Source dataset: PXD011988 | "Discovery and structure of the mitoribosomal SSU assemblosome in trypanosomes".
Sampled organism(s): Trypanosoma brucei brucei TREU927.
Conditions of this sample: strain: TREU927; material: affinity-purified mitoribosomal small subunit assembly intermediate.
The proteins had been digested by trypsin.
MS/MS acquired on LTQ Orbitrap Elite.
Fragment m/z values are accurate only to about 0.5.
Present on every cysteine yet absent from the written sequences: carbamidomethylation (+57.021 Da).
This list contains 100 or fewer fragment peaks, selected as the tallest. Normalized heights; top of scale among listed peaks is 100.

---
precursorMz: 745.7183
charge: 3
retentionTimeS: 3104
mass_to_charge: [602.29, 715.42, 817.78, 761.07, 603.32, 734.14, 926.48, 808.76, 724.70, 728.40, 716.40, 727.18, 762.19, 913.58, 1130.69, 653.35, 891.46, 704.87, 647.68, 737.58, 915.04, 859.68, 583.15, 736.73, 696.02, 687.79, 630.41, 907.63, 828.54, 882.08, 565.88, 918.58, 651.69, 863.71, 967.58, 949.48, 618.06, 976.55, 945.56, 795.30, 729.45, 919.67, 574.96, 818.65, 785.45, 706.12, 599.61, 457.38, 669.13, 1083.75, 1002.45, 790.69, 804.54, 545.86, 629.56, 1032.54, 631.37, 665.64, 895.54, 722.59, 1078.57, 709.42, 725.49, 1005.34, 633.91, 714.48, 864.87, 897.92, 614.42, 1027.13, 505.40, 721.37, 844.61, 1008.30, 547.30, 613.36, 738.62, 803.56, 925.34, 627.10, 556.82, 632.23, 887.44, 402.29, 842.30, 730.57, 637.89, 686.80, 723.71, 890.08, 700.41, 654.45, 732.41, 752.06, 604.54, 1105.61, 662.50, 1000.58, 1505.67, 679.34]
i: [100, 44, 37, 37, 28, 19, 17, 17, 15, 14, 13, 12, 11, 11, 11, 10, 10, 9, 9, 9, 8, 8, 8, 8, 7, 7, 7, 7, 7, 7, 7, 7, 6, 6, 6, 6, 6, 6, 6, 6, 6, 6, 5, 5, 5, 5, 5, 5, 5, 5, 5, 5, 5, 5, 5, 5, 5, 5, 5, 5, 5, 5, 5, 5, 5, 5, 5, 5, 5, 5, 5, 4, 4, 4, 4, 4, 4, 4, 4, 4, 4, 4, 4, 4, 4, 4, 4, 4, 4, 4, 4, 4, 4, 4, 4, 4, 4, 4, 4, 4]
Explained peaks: {"505.40": "y4", "602.29": "y5", "603.32": "y5 13C", "647.68": "b12^2", "715.42": "y6", "716.40": "y6 13C", "728.40": "b7", "729.45": "b7 13C", "761.07": "b14^2", "817.78": "b15^2", "828.54": "y7", "1105.61": "y9", "1130.69": "b11"}
Proposed peptide: TNATIKVDGMVYNLLPNSER
Reliability: strong
Chemical formula: C96H159N27O32S; Calculated mass: 2234.1365 Da; Mass error: -1.5 ppm; Explained intensity: 37%; Backbone bonds with an ion: 7 of 19; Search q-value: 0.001; Organism: Trypanosoma brucei; Observed mass: 2234.133 Da; Residues the ladder does not order: T1-V7, D8-V11, N17-R20